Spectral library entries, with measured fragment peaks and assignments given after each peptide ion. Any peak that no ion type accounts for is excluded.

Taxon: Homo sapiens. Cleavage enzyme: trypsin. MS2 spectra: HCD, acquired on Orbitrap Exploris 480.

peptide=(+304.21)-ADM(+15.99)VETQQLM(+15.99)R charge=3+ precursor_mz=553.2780
175.119 / 227 <y1>
230.113 / 60 <int(TQ)>
258.155 / 93 <y2-64>
305.214 / 125 <cleaved tag>
322.154 / 88 <y2>
371.239 / 111 <y3-64>
376.251 / 139 <b1>
435.238 / 107 <y3>
491.277 / 999 <b2>
499.298 / 187 <y4-64>
563.296 / 134 <y4>
574.314 / 186 <b3-64>
627.355 / 197 <y5-64>
638.313 / 854 <b3>
673.383 / 65 <b4-64>
691.354 / 104 <y5>
709.385 / 78 <a4>
728.403 / 533 <y6-64>
737.381 / 200 <b4>
792.402 / 193 <y6>
857.445 / 326 <y7-64>
866.421 / 61 <b5>
921.441 / 87 <y7>
956.514 / 74 <y8-64>
How sure: 99%

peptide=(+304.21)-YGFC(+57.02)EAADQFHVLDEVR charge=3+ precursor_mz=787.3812
110.071 / 999 <Imm-H>
120.081 / 671 <Imm-F>
136.075 / 186 <Imm-Y>
175.119 / 507 <y1>
274.187 / 581 <y2>
285.134 / 129 <int(FH)>
290.080 / 168 <int(C(+57.02)E)>
305.214 / 245 <cleaved tag>
403.229 / 406 <y3>
434.236 / 159 <y7^2>
468.277 / 242 <b1>
518.256 / 205 <y4>
525.298 / 336 <b2>
631.340 / 667 <y5>
672.366 / 734 <b3>
730.408 / 710 <y6>
832.396 / 305 <b4>
867.466 / 749 <y7>
961.439 / 419 <b5>
1014.535 / 353 <y8>
1032.475 / 253 <b6>
1125.567 / 159 <y9-17>
1142.593 / 226 <y9>
1218.541 / 310 <b8>
1257.620 / 233 <y10>
1328.657 / 205 <y11>
1346.597 / 167 <b9>
1399.693 / 141 <y12>
1493.666 / 128 <b10>
How sure: 99%

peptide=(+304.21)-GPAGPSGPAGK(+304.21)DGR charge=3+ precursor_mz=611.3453
175.118 / 413 <y1>
232.140 / 999 <y2>
305.214 / 258 <cleaved tag>
347.166 / 140 <y3>
362.235 / 325 <b1>
530.323 / 129 <b3>
587.346 / 211 <b4>
735.906 / 126 <y13^2>
800.951 / 168 <b12^2>
828.452 / 102 <b7>
How sure: 99%

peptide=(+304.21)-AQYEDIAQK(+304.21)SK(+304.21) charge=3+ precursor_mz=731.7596
136.076 / 195 <Imm-Y>
305.214 / 761 <cleaved tag>
348.256 / 161 <a1>
376.251 / 762 <b1>
451.319 / 529 <y1>
504.309 / 484 <b2>
538.350 / 518 <y2>
549.859 / 167 <y4^2>
585.377 / 224 <y5^2>
641.918 / 176 <y6^2>
667.372 / 178 <b3>
796.414 / 242 <b4>
911.441 / 999 <b5>
1024.525 / 313 <b6>
1095.561 / 277 <b7>
1169.746 / 158 <y5>
1223.617 / 206 <b8>
How sure: 99%

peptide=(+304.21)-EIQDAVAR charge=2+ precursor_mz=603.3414
158.092 / 206 <y1-17>
175.119 / 999 <y1>
229.129 / 123 <y2-17>
305.214 / 214 <cleaved tag>
416.261 / 992 <y4>
434.256 / 373 <b1>
547.339 / 222 <b2>
659.350 / 179 <y6>
675.398 / 147 <b3>
772.430 / 420 <y7>
790.424 / 479 <b4>
861.462 / 368 <b5>
960.530 / 136 <b6>
How sure: 99%